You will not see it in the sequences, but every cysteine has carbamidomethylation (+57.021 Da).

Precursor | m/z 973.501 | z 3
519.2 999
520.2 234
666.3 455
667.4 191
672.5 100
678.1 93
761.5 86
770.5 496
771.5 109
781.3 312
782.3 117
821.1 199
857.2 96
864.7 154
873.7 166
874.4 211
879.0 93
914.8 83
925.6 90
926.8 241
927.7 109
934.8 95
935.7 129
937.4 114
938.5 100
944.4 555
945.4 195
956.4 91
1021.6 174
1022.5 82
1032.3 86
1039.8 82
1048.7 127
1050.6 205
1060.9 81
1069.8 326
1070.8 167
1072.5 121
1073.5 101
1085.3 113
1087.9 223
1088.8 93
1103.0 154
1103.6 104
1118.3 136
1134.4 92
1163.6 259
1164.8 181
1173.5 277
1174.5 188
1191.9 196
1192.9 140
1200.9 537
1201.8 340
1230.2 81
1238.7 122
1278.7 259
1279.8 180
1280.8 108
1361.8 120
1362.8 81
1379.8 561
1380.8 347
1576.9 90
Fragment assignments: {"y4": 519.2, "y5 +F": 666.3, "y6 +D": 781.3, "y7 +Y": 944.4, "y8 +Q": 1072.5, "y9 +T": 1173.5, "y10^2 +K[Acetyl]": 672.5, "y12^2 +PV": 770.5, "y13^2 +T": 821.1, "y15^2 +LD": 934.8, "y17^2 +NL": 1048.7, "y20^2 +PIK[Acetyl]": 1238.7, "b8": 937.4, "b9 +L": 1050.6, "b10 +L": 1163.6, "b11 +D": 1278.7, "b12 +T": 1379.8, "b15^2 +PVK[Acetyl]": 873.7, "b18^2 +TQY": 1069.8, "b20^2 +DF": 1200.9, "y12-18^2": 761.5, "b15-18^2": 864.7, "b19-18^2": 1118.3, "y4+i": 520.2, "y5+i": 667.4, "y6+i": 782.3, "y7+i": 945.4, "y8+i": 1073.5, "y9+i": 1174.5, "b11+i": 1279.8, "b12+i": 1380.8}
Candidates, best first: {"LLDTPIK[Acetyl]NLLDTPVK[Acetyl]TQYDFPSCR": "90%"}
Modified residues: acetylation on K7 and acetylation on K15 | Formula: C131H208N32O41S | Calculated mass: 2917.4895 Da | Bond coverage: 14 of 23 | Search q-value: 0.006 | Protein's organism: Homo sapiens | Stretches of unproven order: L1-T4, P5-K7, P13-V14, P21-R24

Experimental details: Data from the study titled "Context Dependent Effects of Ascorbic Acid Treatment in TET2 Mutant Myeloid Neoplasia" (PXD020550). The biological source of the sample is Homo sapiens. Protease used: trypsin. The fragmentation method was CID, and the measurements were made on LTQ Orbitrap Elite. Fragment m/z values are accurate only to about 0.5.